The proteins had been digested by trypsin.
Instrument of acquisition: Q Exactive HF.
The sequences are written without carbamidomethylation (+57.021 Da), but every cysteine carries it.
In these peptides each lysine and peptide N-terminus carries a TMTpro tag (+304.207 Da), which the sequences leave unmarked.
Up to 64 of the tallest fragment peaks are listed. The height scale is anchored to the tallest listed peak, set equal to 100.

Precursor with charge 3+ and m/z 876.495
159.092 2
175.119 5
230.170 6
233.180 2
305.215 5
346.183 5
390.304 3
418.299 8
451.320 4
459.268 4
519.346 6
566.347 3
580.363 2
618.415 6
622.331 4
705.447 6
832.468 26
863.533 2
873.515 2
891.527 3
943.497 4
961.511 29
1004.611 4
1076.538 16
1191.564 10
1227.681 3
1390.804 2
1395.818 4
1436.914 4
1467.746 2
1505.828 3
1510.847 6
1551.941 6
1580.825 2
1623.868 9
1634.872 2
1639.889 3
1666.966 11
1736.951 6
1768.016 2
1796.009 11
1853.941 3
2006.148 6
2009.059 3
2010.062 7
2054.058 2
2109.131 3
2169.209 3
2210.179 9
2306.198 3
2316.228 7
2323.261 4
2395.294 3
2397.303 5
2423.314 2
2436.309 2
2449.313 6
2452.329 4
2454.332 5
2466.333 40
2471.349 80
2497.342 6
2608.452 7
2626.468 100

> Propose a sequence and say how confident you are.
LTVSWLKDDEPLYIGNR, 0.99

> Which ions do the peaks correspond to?
159.092	imm. W
175.119	y1
305.215	whole tag
346.183	y3
390.304	a1
418.299	b1
459.268	y4
519.346	b2
618.415	b3
622.331	y5
705.447	b4
832.468	y7
863.533	a5
873.515	b5-H2O
891.527	b5
943.497	y8-H2O
961.511	y8
1004.611	b6
1076.538	y9
1191.564	y10
1436.914	b7
1551.941	b8
1623.868	y11
1666.966	b9
1736.951	y12
1768.016	a10
1796.009	b10
2006.148	b12
2010.062	y14
2109.131	y15
2169.209	b13
2210.179	y16

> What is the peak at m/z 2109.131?
m/z 2109.131 corresponds to y15, i.e. the last 15 residues (VSWLKDDEPLYIGNR), charge 1+.

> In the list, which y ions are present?
y1, y3, y4, y5, y7, y8, y9, y10, y11, y12, y14, y15 and y16.

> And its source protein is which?
Neurofascin (Nfasc, P97685), residues 553 to 569.

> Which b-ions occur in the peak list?
b1, b2, b3, b4, b5, b6, b7, b8, b9, b10, b12 and b13.